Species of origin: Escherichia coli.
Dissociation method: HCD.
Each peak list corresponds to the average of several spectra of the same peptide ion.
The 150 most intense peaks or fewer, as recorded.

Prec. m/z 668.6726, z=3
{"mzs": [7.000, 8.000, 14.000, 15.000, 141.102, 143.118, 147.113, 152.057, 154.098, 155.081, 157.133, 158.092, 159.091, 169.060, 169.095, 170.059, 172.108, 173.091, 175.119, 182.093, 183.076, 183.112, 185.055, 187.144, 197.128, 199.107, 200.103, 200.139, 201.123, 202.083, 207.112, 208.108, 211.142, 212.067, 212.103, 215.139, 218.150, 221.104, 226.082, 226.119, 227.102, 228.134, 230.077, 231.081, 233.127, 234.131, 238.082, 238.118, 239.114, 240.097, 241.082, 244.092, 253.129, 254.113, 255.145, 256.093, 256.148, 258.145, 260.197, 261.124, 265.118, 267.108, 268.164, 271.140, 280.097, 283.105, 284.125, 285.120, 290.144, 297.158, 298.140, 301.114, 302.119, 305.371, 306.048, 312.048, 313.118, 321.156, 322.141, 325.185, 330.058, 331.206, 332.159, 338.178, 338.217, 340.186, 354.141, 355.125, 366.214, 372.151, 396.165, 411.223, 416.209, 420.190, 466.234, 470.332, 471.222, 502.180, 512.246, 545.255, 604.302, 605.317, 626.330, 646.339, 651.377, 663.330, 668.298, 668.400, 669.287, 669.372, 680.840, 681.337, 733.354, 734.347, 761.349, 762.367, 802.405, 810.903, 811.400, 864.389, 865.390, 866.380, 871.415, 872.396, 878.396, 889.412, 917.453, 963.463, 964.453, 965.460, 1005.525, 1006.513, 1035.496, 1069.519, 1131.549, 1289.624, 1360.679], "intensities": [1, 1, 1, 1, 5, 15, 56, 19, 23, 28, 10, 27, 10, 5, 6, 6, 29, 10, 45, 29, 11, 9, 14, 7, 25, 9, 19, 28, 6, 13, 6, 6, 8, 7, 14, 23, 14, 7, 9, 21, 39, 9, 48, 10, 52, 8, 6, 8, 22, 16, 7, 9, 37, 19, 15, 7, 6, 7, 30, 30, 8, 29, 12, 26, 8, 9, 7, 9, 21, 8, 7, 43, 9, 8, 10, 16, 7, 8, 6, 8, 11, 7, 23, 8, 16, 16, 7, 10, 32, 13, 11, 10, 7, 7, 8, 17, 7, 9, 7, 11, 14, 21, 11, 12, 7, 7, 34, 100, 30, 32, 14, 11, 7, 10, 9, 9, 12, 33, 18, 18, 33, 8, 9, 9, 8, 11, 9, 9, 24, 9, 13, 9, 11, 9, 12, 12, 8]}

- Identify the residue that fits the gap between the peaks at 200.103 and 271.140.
  Gap of 71.037 observed, consistent with residue mass 71.037 for alanine (A).

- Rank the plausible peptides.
  - QAALPYASANKQDEQEIK - 0.99

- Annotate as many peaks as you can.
  147.113 = y1, 253.129 = b3-H2O, 810.903 = y14++, 366.214 = b4-H2O, 260.197 = y2, 182.093 = b2-H2O, 172.108 = a2, 271.140 = b3, 332.159 = int. PYA, 200.103 = b2, 254.113 = b3-NH3, 811.400 = y14++ isotope, 864.389 = b16-NH3++, 680.840 = y12++, 646.339 = y5, 1289.624 = y11, 1131.549 = y9, 802.405 = b8, 626.330 = b6-H2O, 183.076 = b2-NH3, 889.412 = y7, 681.337 = y12++ isotope, 761.349 = y6, 871.415 = y7-H2O, 872.396 = y7-NH3, 502.180 = int. DEQE, 762.367 = y13++, 1360.679 = y12, 322.141 = int. YAS

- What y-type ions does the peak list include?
  y1, y2, y5, y6, y7, y9, y11, y12, y13 and y14.